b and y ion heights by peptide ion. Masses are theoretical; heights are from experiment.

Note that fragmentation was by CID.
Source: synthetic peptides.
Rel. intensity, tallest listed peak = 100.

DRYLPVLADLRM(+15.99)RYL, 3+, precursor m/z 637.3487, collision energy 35
- 1156.636 1 [b10]
- 1053.551 1 [y8]
- 1043.552 89 [b9]
- 982.514 1 [y7]
- 928.525 17 [b8]
- 889.972 2 [b14²⁺]
- 867.487 8 [y6]
- 857.488 4 [b7]
- 819.955 21 [y13²⁺]
- 808.440 1 [b13²⁺]
- 754.403 1 [y5]
- 744.404 10 [b6]
- 738.424 7 [y12²⁺]
- 730.390 1 [b12²⁺]
- 681.882 7 [y11²⁺]
- 656.872 4 [b11²⁺]
- 645.336 1 [b5]
- 633.355 1 [y10²⁺]
- 598.302 3 [y4]
- 583.821 1 [y9²⁺]
- 548.283 6 [b4]
- 527.279 1 [y8²⁺]
- 522.280 2 [b9²⁺]
- 491.761 1 [y7²⁺]
- 464.766 1 [b8²⁺]
- 451.266 2 [y3]
- 435.199 40 [b3]
- 434.247 100 [y6²⁺]
- 429.248 2 [b7²⁺]
- 377.705 8 [y5²⁺]
- 372.706 2 [b6²⁺]
- 323.171 2 [b5²⁺]
- 295.165 2 [y2]
- 272.135 2 [b2]
- 226.137 1 [y3²⁺]
- 218.103 1 [b3²⁺]

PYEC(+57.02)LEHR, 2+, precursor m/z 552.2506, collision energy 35
- 1006.441 19 [y7]
- 929.382 19 [b7]
- 843.378 100 [y6]
- 792.323 14 [b6]
- 714.335 54 [y5]
- 663.281 7 [b5]
- 554.305 1 [y4]
- 503.724 50 [y7²⁺]
- 441.220 22 [y3]
- 422.193 8 [y6²⁺]
- 390.166 21 [b3]
- 357.671 2 [y5²⁺]
- 312.178 29 [y2]
- 261.123 29 [b2]
- 175.119 12 [y1]

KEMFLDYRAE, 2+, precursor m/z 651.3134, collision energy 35
- 1173.525 31 [y9]
- 1154.566 1 [b9]
- 1083.529 1 [b8]
- 1044.482 34 [y8]
- 927.428 2 [b7]
- 913.441 22 [y7]
- 766.373 21 [y6]
- 764.365 54 [b6]
- 653.289 1 [y5]
- 587.266 2 [y9²⁺]
- 577.787 17 [b9²⁺]
- 542.268 8 [b8²⁺]
- 538.262 100 [y4]
- 536.254 6 [b4]
- 522.745 1 [y8²⁺]
- 464.218 1 [b7²⁺]
- 457.224 1 [y7²⁺]
- 389.185 5 [b3]
- 375.199 3 [y3]
- 327.148 1 [y5²⁺]
- 325.173 1 [b5²⁺]
- 258.145 4 [b2]
- 219.098 1 [y2]

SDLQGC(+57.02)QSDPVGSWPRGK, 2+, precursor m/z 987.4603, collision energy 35
- 1827.808 1 [b17]
- 1771.854 1 [y16]
- 1770.786 1 [b16]
- 1658.770 1 [y15]
- 1530.712 15 [y14]
- 1517.633 9 [b14]
- 1473.690 4 [y13]
- 1331.553 8 [b13]
- 1313.660 13 [y12]
- 1244.521 4 [b12]
- 1187.500 14 [b11]
- 1185.601 17 [y11]
- 1098.569 16 [y10]
- 1088.431 1 [b10]
- 991.379 3 [b9]
- 983.542 10 [y9]
- 914.408 9 [b17²⁺]
- 886.489 100 [y8]
- 886.431 100 [y16²⁺]
- 885.897 4 [b16²⁺]
- 876.352 7 [b8]
- 829.889 6 [y15²⁺]
- 789.320 21 [b7]
- 787.421 48 [y7]
- 765.860 17 [y14²⁺]
- 737.349 5 [y13²⁺]
- 730.399 10 [y6]
- 661.261 9 [b6]
- 657.333 1 [y12²⁺]
- 643.367 23 [y5]
- 593.304 2 [y11²⁺]
- 501.230 2 [b5]
- 492.275 1 [y9²⁺]
- 457.288 17 [y4]
- 444.209 3 [b4]
- 360.235 1 [y3]
- 316.150 1 [b3]

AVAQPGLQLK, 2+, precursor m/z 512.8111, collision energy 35
- 953.578 1 [y9]
- 878.509 3 [b9]
- 854.509 25 [y8]
- 783.472 9 [y7]
- 765.425 3 [b8]
- 655.414 100 [y6]
- 637.367 3 [b7]
- 558.361 2 [y5]
- 524.283 1 [b6]
- 501.340 1 [y4]
- 477.293 1 [y9²⁺]
- 467.261 1 [b5]
- 427.758 23 [y8²⁺]
- 392.240 4 [y7²⁺]
- 388.255 3 [y3]
- 370.208 22 [b4]
- 328.211 2 [y6²⁺]
- 279.684 1 [y5²⁺]
- 260.197 2 [y2]
- 242.150 7 [b3]
- 171.113 11 [b2]
- 147.113 1 [y1]

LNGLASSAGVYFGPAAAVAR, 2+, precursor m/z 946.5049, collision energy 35
- 1717.891 4 [b19]
- 1664.875 1 [y18]
- 1646.854 3 [b18]
- 1607.854 1 [y17]
- 1547.785 5 [b17]
- 1494.770 10 [y16]
- 1476.748 7 [b16]
- 1423.733 14 [y15]
- 1405.711 3 [b15]
- 1336.701 14 [y14]
- 1334.674 1 [b14]
- 1249.669 20 [y13]
- 1237.621 12 [b13]
- 1180.600 16 [b12]
- 1178.632 62 [y12]
- 1121.610 12 [y11]
- 1033.531 10 [b11]
- 1022.542 100 [y10]
- 870.468 14 [b10]
- 859.478 45 [y9]
- 832.941 4 [y18²⁺]
- 804.431 2 [y17²⁺]
- 771.400 2 [b9]
- 747.889 1 [y16²⁺]
- 714.378 5 [b8]
- 712.410 62 [y8]
- 712.370 62 [y15²⁺]
- 655.389 23 [y7]
- 643.341 4 [b7]
- 625.338 4 [y13²⁺]
- 561.309 1 [y11²⁺]
- 558.336 1 [y6]
- 556.309 1 [b6]
- 487.299 3 [y5]
- 469.277 2 [b5]
- 416.262 7 [y4]
- 398.240 1 [b4]
- 345.224 2 [y3]
- 285.156 1 [b3]

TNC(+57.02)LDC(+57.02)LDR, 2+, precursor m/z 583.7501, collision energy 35
- 1065.445 1 [y8]
- 992.381 10 [b8]
- 951.402 99 [y7]
- 877.354 6 [b7]
- 791.372 64 [y6]
- 764.270 3 [b6]
- 678.288 100 [y5]
- 604.240 22 [b5]
- 563.261 54 [y4]
- 533.226 19 [y8²⁺]
- 489.213 14 [b4]
- 476.205 43 [y7²⁺]
- 403.230 13 [y3]
- 396.189 1 [y6²⁺]
- 376.129 25 [b3]
- 339.647 1 [y5²⁺]
- 290.146 18 [y2]
- 282.134 1 [y4²⁺]
- 216.098 20 [b2]
- 175.119 4 [y1]

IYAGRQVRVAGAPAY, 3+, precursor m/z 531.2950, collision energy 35
- 944.542 1 [b8]
- 903.505 1 [y9]
- 804.436 1 [y8]
- 739.897 1 [y14²⁺]
- 670.383 4 [b13²⁺]
- 658.365 11 [y13²⁺]
- 622.847 86 [y12²⁺]
- 621.857 100 [b12²⁺]
- 594.336 1 [y11²⁺]
- 586.338 1 [b11²⁺]
- 561.314 1 [b5]
- 557.828 2 [b10²⁺]
- 549.267 1 [y6]
- 522.309 1 [b9²⁺]
- 516.285 1 [y10²⁺]
- 478.230 1 [y5]
- 472.775 1 [b8²⁺]
- 421.208 1 [y4]
- 405.213 1 [b4]
- 394.724 1 [b7²⁺]
- 350.171 30 [y3]
- 348.192 1 [b3]
- 345.190 1 [b6²⁺]
- 281.161 1 [b5²⁺]
- 277.155 1 [b2]
- 253.118 1 [y2]
- 182.081 27 [y1]

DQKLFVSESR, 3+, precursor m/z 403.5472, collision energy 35
- 947.483 1 [b8]
- 837.446 1 [y7]
- 818.441 1 [b7]
- 731.409 11 [b6]
- 724.362 1 [y6]
- 632.340 27 [b5]
- 577.294 12 [y5]
- 547.304 1 [y9²⁺]
- 485.272 6 [b4]
- 483.274 28 [y8²⁺]
- 478.226 100 [y4]
- 474.245 12 [b8²⁺]
- 419.227 1 [y7²⁺]
- 391.194 35 [y3]
- 372.188 3 [b3]
- 366.208 29 [b6²⁺]
- 362.685 4 [y6²⁺]
- 316.674 8 [b5²⁺]
- 289.151 16 [y5²⁺]
- 262.151 18 [y2]
- 244.093 9 [b2]
- 243.140 1 [b4²⁺]
- 239.616 25 [y4²⁺]
- 196.100 1 [y3²⁺]
- 186.598 1 [b3²⁺]
- 175.119 1 [y1]

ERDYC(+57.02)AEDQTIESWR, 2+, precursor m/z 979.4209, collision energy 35
- 1783.723 5 [b14]
- 1672.691 6 [y13]
- 1597.643 2 [b13]
- 1557.664 20 [y12]
- 1510.611 21 [b12]
- 1394.600 4 [y11]
- 1381.569 9 [b11]
- 1268.485 4 [b10]
- 1234.570 9 [y10]
- 1167.437 3 [b9]
- 1163.533 5 [y9]
- 1039.379 99 [b8]
- 1034.490 21 [y8]
- 924.352 22 [b7]
- 919.463 100 [y7]
- 914.900 59 [y14²⁺]
- 799.325 1 [b13²⁺]
- 795.309 4 [b6]
- 791.405 9 [y6]
- 779.336 1 [y12²⁺]
- 755.809 1 [b12²⁺]
- 724.272 3 [b5]
- 697.804 1 [y11²⁺]
- 691.288 1 [b11²⁺]
- 690.357 4 [y5]
- 634.746 2 [b10²⁺]
- 582.270 1 [y9²⁺]
- 577.273 7 [y4]
- 564.241 2 [b4]
- 520.193 1 [b8²⁺]
- 462.679 1 [b7²⁺]
- 460.235 1 [y7²⁺]
- 448.230 21 [y3]
- 401.178 9 [b3]
- 361.198 3 [y2]
- 286.151 1 [b2]

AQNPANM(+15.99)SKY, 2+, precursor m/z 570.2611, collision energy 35
- 958.441 6 [b9]
- 940.419 80 [y8]
- 830.346 12 [b8]
- 826.376 100 [y7]
- 743.314 13 [b7]
- 729.324 3 [y6]
- 658.286 16 [y5]
- 596.279 6 [b6]
- 544.244 23 [y4]
- 534.743 15 [y9²⁺]
- 482.236 20 [b5]
- 479.724 31 [b9²⁺]
- 470.713 27 [y8²⁺]
- 413.692 4 [y7²⁺]
- 411.199 1 [b4]
- 397.208 8 [y3]
- 365.165 1 [y6²⁺]
- 314.146 32 [b3]
- 310.176 10 [y2]
- 200.103 45 [b2]
- 182.081 12 [y1]